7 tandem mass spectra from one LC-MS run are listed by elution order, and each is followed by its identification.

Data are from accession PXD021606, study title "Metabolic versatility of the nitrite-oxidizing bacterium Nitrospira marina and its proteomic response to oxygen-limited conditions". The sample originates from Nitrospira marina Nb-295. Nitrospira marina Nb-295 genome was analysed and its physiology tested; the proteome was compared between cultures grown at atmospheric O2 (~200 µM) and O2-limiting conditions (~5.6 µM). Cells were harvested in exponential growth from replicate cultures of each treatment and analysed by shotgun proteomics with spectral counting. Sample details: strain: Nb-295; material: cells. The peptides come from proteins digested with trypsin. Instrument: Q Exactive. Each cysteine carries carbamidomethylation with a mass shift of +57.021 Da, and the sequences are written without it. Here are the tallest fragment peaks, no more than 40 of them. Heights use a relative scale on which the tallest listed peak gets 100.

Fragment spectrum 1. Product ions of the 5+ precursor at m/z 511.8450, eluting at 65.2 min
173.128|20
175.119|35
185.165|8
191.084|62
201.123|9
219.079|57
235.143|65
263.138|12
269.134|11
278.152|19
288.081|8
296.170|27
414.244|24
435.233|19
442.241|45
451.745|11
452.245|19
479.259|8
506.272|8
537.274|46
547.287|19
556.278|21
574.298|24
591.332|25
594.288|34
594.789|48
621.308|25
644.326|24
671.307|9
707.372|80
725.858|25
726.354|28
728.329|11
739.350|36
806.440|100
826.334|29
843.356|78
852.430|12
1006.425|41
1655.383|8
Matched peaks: y1+ = 175.12, y3+ = 435.23, y4+ = 591.33, y4++ = 296.17, y7++ = 451.75, y9++ = 537.27, y10++ = 594.79, y11++ = 644.33, y12++ = 725.86, b4+ = 442.24, b5+ = 556.28, b6+ = 671.31, b7+ = 728.33, b8+ = 843.36, b9+ = 1006.43, b8-NH3+ = 826.33, a4+ = 414.24, internal YV-CO = 235.14, internal YV = 263.14, internal DGD = 288.08, y12++ iso1 = 726.35
Candidate peptides:
  DRGINDGDYVYVDGNPVDRPYR (confidence 0.99)
Calculated mass: 2554.1837 Da
Precursor error: +1.9 ppm
Bond coverage: 14 of 21

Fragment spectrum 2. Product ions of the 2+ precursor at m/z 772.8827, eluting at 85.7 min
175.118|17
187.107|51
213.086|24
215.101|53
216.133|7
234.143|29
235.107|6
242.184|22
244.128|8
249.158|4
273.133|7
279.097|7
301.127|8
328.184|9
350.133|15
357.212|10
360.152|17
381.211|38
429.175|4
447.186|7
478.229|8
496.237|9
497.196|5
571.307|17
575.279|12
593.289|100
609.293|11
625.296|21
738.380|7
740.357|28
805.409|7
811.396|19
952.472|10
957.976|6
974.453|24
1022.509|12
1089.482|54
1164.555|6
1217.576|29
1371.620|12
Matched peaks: y2+ = 234.14, y3+ = 381.21, y4+ = 496.24, y5+ = 593.29, y6+ = 740.36, y10+ = 1217.58, y10++ = 609.29, b2+ = 215.10, b3+ = 328.18, b7+ = 805.41, b8+ = 952.47, b10+ = 1164.56, y2-H2O+ = 216.13, y4-H2O+ = 478.23, y5-H2O+ = 575.28, a2+ = 187.11, internal PD = 213.09, internal FS = 235.11, internal DY = 279.10, internal ADY = 350.13, internal FPD = 360.15, internal PDFS = 447.19
Candidate peptides:
  DVIADYKFPDFSK (confidence 0.99)
Calculated mass: 1543.7559 Da
Precursor error: -3.2 ppm
Bond coverage: 7 of 12

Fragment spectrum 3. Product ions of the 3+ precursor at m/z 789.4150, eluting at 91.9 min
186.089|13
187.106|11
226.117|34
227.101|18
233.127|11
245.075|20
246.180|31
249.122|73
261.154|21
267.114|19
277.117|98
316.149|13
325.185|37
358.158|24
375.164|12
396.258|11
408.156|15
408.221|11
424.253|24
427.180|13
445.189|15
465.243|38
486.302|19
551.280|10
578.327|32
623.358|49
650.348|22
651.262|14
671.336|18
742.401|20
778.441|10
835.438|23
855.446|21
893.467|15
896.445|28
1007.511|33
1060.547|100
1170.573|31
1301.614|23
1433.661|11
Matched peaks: y4+ = 486.30, y5+ = 623.36, y7+ = 835.44, y9+ = 1060.55, y13++ = 742.40, internal SLD = 316.15, internal PIN = 325.19, internal LDE = 358.16, internal PINV = 424.25, internal SLDE = 445.19
Candidate peptides:
  ISLDELPDPINVPQPDHPTIR (confidence 0.90)
Calculated mass: 2365.2278 Da
Precursor error: -1.9 ppm
Bond coverage: 5 of 20

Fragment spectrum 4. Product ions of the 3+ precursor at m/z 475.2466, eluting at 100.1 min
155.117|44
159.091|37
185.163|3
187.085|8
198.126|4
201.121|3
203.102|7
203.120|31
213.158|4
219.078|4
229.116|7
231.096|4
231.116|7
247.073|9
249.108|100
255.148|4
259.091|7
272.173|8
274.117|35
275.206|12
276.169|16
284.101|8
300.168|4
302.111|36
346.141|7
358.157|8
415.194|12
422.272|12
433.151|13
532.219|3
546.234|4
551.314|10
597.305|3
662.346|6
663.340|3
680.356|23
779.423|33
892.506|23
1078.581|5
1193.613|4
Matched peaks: y2+ = 275.21, y3+ = 422.27, y4+ = 551.31, y5+ = 680.36, y6+ = 779.42, y7+ = 892.51, y8+ = 1078.58, y9+ = 1193.61, y9++ = 597.31, b2+ = 231.12, b3+ = 346.14, b4+ = 532.22, y5-H2O+ = 662.35, a2+ = 203.12, internal VEE = 358.16, internal DWL = 415.19, internal MDW = 433.15, internal MDWL = 546.23, immonium W = 159.09
Candidate peptides:
  VMDWLVEEFKK (confidence 0.99)
Calculated mass: 1422.7217 Da
Precursor error: -2.6 ppm
Bond coverage: 8 of 10

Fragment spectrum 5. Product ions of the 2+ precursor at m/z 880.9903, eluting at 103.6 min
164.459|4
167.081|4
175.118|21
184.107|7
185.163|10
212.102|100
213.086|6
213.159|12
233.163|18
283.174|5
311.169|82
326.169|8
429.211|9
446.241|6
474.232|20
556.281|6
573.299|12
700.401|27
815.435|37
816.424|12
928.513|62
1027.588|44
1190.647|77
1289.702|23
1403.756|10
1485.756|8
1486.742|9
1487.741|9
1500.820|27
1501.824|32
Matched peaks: y1+ = 175.12, y6+ = 700.40, y7+ = 815.44, y8+ = 928.51, y9+ = 1027.59, y10+ = 1190.65, y11+ = 1289.70, y12+ = 1403.76, y13+ = 1500.82, b7-NH3+ = 816.42, a2+ = 233.16, internal PN-CO = 184.11, internal VI-CO = 185.16, internal PN = 212.10, internal VI = 213.16, internal PNV = 311.17, internal PNVY = 474.23, internal PNVYV = 573.30, y13+ iso1 = 1501.82
Candidate peptides:
  FIPNVYVIDQQGVIR (confidence 0.99)
Calculated mass: 1759.9621 Da
Precursor error: +2.2 ppm
Bond coverage: 9 of 14

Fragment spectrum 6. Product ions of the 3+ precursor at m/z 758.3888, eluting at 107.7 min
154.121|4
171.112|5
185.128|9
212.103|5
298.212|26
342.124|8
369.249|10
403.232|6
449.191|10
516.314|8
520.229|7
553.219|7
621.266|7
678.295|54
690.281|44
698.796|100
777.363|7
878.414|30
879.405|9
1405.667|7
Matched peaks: y4+ = 449.19, y5+ = 520.23, y7+ = 678.30, y8+ = 777.36, y9+ = 878.41, b2+ = 185.13, b3+ = 298.21, internal PN = 212.10, internal AIIA = 369.25
Candidate peptides:
  LAIIAFPNPEDTITVGTAGCGR (confidence 0.90)
Calculated mass: 2272.1522 Da
Precursor error: -3.3 ppm
Bond coverage: 7 of 21

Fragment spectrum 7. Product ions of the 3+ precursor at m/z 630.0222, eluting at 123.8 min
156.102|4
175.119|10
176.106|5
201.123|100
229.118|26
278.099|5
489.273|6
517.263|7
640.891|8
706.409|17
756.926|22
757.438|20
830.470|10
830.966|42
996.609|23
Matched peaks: y1+ = 175.12, y4+ = 489.27, y9+ = 996.61, y12++ = 640.89, y13++ = 706.41, y14++ = 756.93, y15++ = 830.47, b2+ = 229.12, a2+ = 201.12
Candidate peptides:
  DIFTMGARPIALLNSLR (confidence 0.90)
Calculated mass: 1887.0400 Da
Precursor error: +2.5 ppm
Bond coverage: 7 of 16